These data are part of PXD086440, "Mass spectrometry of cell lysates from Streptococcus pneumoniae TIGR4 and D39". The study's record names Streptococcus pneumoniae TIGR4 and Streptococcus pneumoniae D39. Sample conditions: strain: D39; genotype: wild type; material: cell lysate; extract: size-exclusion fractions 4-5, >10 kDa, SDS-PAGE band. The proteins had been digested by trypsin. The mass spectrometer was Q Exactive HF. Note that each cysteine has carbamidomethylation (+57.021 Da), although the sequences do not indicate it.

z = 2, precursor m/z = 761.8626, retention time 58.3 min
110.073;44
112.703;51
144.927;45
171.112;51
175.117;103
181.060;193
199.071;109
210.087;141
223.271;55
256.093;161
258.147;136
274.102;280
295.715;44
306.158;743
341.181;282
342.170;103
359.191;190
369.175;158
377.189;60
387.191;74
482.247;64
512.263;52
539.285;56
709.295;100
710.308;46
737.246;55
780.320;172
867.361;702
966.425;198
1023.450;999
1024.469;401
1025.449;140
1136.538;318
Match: ESGLLGVSANSSDMR
Confidence: 99%
Not ruled out: none found
Modifications: none
Calculated mass: 1521.7093 Da
Explained intensity: 72%
Bonds covered: 9 of 14
Organism: Streptococcus pneumoniae
Order not shown by the fragments: E1-G3, N10-D13
Fragment matches:
171.112  int GL
175.117  y1
199.071  b2-H2O
256.093  b3-H2O
258.147  int SGL
274.102  b3
306.158  y2
359.191  a4
369.175  b4-H2O
387.191  b4
539.285  b6-H2O
709.295  y6
780.320  y7
867.361  y8
966.425  y9
1023.450  y10
1136.538  y11